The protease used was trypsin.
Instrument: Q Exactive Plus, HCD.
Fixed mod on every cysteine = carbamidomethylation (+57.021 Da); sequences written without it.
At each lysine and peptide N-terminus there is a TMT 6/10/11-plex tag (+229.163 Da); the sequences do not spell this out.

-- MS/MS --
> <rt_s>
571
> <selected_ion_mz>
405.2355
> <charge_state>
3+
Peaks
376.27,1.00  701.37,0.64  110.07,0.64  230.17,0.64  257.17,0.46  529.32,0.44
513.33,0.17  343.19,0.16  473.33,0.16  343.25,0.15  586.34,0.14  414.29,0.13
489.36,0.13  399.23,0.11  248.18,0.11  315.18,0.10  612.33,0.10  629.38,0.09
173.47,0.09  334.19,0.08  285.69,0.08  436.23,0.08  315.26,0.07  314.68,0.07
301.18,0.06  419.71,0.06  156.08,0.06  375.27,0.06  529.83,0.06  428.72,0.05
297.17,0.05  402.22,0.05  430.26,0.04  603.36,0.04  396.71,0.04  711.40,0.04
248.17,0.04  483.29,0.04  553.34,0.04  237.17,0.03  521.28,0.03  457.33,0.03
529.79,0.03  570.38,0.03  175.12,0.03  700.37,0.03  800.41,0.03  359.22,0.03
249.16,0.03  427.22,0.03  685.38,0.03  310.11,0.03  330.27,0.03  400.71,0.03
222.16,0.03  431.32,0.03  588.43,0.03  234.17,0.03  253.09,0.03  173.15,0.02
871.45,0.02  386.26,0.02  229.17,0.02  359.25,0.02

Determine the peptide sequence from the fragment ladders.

The neutral mass calculated from the precursor m/z 405.2355 and charge 3+ is 1212.685 Da.

We read the y series from the C-terminus, starting from water plus a proton (19.018):
y1 376.27: +357.25 = K(+229.16)
y2 513.33: +137.06 = H
y4 685.38: +172.05 = a mass that would fit D + G
y5 800.41: +115.03 = D
y6 871.45: +71.04 = A
Subtract the last y ion from the whole peptide (MH+): 342.24 = L/I with the terminal +229.16

b ions: N-terminus first, starting mass one proton (1.007):
b1 343.25: +342.24 = L/I with the terminal +229.16
b2 414.29: +71.04 = A
b3 529.32: +115.03 = D
b4 586.34: +57.02 = G
b5 701.37: +115.03 = D
From the end of the b ladder to the whole peptide (MH+, less water): 494.31 = a mass that would fit H + K(+229.16)

Answer: the peptide is LADGDHK, with calculated mass 1212.687 Da. The ladders do not distinguish L from I.

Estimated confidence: very strong
Peak identities: 110.07 imm H, 230.17 intact tag, 253.09 int. DH, 257.17 y2++, 310.11 int. GDH, 314.68 y3++, 315.26 a1, 334.19 y4-H2O++, 343.19 y4++, 343.25 b1, 359.25 y1-NH3, 376.27 y1, 399.23 p-H2O+++, 400.71 y5++, 414.29 b2, 419.71 b6++, 427.22 y6-H2O++, 436.23 y6++, 513.33 y2, 529.32 b3, 586.34 b4, 685.38 y4, 701.37 b5, 800.41 y5, 871.45 y6